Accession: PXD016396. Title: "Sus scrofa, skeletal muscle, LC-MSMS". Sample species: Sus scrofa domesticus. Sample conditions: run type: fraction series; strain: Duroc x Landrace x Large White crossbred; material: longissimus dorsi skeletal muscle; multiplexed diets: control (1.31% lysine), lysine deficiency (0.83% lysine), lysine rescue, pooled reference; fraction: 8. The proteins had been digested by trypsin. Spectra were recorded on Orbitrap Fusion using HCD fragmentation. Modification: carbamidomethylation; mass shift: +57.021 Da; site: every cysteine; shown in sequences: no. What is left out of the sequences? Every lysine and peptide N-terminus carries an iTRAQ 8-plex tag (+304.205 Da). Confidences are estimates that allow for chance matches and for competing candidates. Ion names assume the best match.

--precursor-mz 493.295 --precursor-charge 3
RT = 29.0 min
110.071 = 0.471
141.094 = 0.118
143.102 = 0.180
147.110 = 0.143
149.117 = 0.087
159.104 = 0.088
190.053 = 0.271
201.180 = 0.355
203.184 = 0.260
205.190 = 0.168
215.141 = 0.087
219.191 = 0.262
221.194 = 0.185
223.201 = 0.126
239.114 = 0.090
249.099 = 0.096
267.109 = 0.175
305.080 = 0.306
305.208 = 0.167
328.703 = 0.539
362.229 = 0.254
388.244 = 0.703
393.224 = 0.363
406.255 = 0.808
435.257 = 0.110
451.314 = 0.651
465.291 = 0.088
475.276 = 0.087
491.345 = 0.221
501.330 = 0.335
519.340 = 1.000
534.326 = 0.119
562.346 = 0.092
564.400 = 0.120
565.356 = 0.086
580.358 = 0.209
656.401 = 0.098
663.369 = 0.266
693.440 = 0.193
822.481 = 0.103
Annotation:
110.071  immonium H
239.114  internal-HE-28
249.099  internal-HE-18
267.109  internal-HE
328.703  b3^2+
393.224  b4^2+
406.255  b1
451.314  y1
491.345  a2
501.330  b2-18
519.340  b2
562.346  y2-18
580.358  y2
656.401  b3
693.440  y3
822.481  y4
Candidates, best first:
1. TIHELEK [secure]
Explained intensity: 54%; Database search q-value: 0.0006